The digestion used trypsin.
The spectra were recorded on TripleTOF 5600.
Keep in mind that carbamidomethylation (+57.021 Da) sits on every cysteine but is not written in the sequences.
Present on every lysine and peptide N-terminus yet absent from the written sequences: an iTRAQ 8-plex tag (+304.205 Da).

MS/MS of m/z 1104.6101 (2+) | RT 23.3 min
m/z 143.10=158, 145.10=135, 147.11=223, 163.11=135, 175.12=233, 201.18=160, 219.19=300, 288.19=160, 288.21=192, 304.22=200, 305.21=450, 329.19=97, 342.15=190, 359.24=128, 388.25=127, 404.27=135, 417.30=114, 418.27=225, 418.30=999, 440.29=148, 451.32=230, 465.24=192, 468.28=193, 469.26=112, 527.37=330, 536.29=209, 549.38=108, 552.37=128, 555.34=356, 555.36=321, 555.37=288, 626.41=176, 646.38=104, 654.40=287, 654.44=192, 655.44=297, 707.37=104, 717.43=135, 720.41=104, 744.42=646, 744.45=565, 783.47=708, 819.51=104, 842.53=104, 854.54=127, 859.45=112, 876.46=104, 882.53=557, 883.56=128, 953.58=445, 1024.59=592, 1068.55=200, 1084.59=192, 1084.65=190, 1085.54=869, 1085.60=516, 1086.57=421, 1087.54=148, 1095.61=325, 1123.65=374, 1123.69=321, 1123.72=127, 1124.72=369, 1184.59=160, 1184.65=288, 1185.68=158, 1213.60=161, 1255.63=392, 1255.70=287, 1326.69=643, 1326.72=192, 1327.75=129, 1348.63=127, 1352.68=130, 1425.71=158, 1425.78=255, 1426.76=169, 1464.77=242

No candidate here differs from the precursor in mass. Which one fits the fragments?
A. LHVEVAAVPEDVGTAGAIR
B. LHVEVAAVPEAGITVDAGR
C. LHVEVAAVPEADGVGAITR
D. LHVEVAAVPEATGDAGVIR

LHVEVAAVPEDVGTAGAIR (A). b and y ions matched in the spectrum: 19 for A, 15 for B, 15 for C and 16 for D.

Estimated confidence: 99%
Peak assignments: y1+ at 175.12 | y2+ at 288.19 | tag ion at 305.21 | y3+ at 359.24 | b1+ at 418.30 | a2+ at 527.37 | b2+ at 555.36 | a3+ at 626.41 | b3+ at 654.44 | y8+ at 744.45 | b4+ at 783.47 | a5+ at 854.54 | y9+ at 859.45 | b5+ at 882.53 | b6+ at 953.58 | b7+ at 1024.59 | y11-NH3+ at 1068.55 | y11+ at 1085.54 | precursor-H2O++ at 1095.61 | b8+ at 1123.69 | y12+ at 1184.65 | y13+ at 1255.63 | y14+ at 1326.69 | y15+ at 1425.78 | y15+ 13C at 1426.76 | b11+ at 1464.77